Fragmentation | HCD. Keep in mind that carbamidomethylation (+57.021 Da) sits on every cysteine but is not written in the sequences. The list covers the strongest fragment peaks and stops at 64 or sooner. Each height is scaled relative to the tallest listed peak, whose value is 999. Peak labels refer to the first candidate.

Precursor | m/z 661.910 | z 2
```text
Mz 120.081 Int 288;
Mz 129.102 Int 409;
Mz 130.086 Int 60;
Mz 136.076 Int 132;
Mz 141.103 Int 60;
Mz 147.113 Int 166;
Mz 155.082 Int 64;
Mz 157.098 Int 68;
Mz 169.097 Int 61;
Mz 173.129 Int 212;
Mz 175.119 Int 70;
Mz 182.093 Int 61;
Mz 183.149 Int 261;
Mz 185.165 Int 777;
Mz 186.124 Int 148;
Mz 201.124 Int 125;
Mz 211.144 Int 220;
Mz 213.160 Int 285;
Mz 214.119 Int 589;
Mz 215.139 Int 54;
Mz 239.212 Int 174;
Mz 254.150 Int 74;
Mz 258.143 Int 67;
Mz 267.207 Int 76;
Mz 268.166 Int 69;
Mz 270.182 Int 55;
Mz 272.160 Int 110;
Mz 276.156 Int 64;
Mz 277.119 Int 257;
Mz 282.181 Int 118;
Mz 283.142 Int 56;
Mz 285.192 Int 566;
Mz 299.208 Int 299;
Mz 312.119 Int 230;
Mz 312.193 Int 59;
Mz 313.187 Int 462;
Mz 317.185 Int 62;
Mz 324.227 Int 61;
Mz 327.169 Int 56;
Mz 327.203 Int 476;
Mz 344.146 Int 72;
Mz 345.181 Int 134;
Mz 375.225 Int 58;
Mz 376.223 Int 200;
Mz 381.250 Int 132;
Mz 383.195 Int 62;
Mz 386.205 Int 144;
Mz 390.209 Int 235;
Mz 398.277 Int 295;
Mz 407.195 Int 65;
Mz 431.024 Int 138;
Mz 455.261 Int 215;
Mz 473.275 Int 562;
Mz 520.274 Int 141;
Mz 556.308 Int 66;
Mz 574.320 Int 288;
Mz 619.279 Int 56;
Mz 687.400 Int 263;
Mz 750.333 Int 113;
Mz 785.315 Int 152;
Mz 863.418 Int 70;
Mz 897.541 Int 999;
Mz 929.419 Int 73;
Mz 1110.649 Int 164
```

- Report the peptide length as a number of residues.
  The peptide is 13 residues long.

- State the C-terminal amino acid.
  Lysine (K).

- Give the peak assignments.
  y1 147.11, y3 376.22, y4 473.28, y5 574.32, y6 687.40, y8 897.54, y11 1110.65, b2 213.16, b3 270.18, b4 327.20, y1-H2O 129.10, y1-NH3 130.09, y2-NH3 258.14, y4-H2O 455.26, y5-H2O 556.31, a2 185.17, a4 299.21, int(VGG) 214.12, int(GVP) 254.15, int(ITP) 312.19, int(VGGV) 313.19, int(PII) 324.23, int(PTQ) 327.17

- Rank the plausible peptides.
  IVGGVPIITPTQK
Chance of being right: 0.90

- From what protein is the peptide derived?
  Pleckstrin homology domain-containing family A member 1 (PLEKHA1, Q9HB21), residues 145 to 157.

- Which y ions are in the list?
  y1, y3, y4, y5, y6, y8 and y11.

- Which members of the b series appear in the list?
  b2, b3 and b4.